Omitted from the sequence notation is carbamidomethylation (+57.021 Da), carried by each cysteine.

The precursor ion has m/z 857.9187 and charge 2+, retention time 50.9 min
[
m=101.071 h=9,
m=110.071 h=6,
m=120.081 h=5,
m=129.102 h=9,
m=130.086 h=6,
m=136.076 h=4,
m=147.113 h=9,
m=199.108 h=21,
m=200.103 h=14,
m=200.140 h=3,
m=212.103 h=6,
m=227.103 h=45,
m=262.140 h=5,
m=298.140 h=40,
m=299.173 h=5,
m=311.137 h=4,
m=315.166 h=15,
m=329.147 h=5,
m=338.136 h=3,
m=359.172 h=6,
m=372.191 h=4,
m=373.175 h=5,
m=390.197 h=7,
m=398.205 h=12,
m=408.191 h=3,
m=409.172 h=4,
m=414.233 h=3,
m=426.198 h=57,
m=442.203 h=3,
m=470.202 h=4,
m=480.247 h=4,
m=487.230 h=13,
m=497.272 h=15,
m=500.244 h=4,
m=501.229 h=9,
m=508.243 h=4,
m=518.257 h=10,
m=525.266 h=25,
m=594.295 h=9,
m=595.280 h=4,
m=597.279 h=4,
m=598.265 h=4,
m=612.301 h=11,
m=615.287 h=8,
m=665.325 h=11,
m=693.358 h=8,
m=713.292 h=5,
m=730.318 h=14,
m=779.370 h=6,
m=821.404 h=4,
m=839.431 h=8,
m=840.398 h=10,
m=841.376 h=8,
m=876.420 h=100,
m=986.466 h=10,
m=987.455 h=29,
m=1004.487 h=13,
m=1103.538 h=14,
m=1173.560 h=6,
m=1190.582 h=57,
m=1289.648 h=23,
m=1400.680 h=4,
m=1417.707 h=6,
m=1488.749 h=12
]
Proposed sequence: PEAQVSVQPNFQQDK
Confidence: 90%
Chemical formula: C74H115N21O26; Theoretical neutral mass: 1713.8322 Da; Error: -5.5 ppm; Share of listed intensity explained: 90%; From protein: Prostaglandin-H2 D-isomerase (PTGDS, P41222); Residues: 24-38; Species: Homo sapiens; Precursor neutral mass: 1713.823 Da; Specificity: one end was not made by the enzyme; Stretches of unproven order: P1-E2
Matched peaks:
[
m=101.071 h=9 [imm Q],
m=110.071 h=6 [unassigned],
m=120.081 h=5 [imm F],
m=129.102 h=9 [y1-H2O],
m=130.086 h=6 [y1-NH3],
m=136.076 h=4 [unassigned],
m=147.113 h=9 [y1],
m=199.108 h=21 [a2],
m=200.103 h=14 [internal-AQ],
m=200.140 h=3 [unassigned],
m=212.103 h=6 [internal-PN],
m=227.103 h=45 [b2],
m=262.140 h=5 [y2],
m=298.140 h=40 [b3],
m=299.173 h=5 [internal-AQV],
m=311.137 h=4 [internal-EAQ-H2O],
m=315.166 h=15 [internal-QVS],
m=329.147 h=5 [internal-EAQ],
m=338.136 h=3 [unassigned],
m=359.172 h=6 [internal-PNF],
m=372.191 h=4 [y3-H2O],
m=373.175 h=5 [y3-NH3],
m=390.197 h=7 [y3],
m=398.205 h=12 [a4],
m=408.191 h=3 [b4-H2O],
m=409.172 h=4 [b4-NH3],
m=414.233 h=3 [internal-QVSV],
m=426.198 h=57 [b4],
m=442.203 h=3 [unassigned],
m=470.202 h=4 [unassigned],
m=480.247 h=4 [unassigned],
m=487.230 h=13 [internal-QPNF],
m=497.272 h=15 [a5],
m=500.244 h=4 [y4-H2O],
m=501.229 h=9 [y4-NH3],
m=508.243 h=4 [b5-NH3],
m=518.257 h=10 [y4],
m=525.266 h=25 [b5],
m=594.295 h=9 [unassigned],
m=595.280 h=4 [unassigned],
m=597.279 h=4 [unassigned],
m=598.265 h=4 [unassigned],
m=612.301 h=11 [b6],
m=615.287 h=8 [internal-PNFQQ],
m=665.325 h=11 [y5],
m=693.358 h=8 [b7-H2O],
m=713.292 h=5 [unassigned],
m=730.318 h=14 [internal-PNFQQD],
m=779.370 h=6 [y6],
m=821.404 h=4 [unassigned],
m=839.431 h=8 [b8],
m=840.398 h=10 [unassigned],
m=841.376 h=8 [unassigned],
m=876.420 h=100 [y7],
m=986.466 h=10 [y8-H2O],
m=987.455 h=29 [y8-NH3],
m=1004.487 h=13 [y8],
m=1103.538 h=14 [y9],
m=1173.560 h=6 [y10-NH3],
m=1190.582 h=57 [y10],
m=1289.648 h=23 [y11],
m=1400.680 h=4 [y12-NH3],
m=1417.707 h=6 [y12],
m=1488.749 h=12 [y13]
]

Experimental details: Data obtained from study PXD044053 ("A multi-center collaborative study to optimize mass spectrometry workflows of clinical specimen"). The specimen is from Homo sapiens. Digestion enzyme: trypsin. Fragmentation = HCD.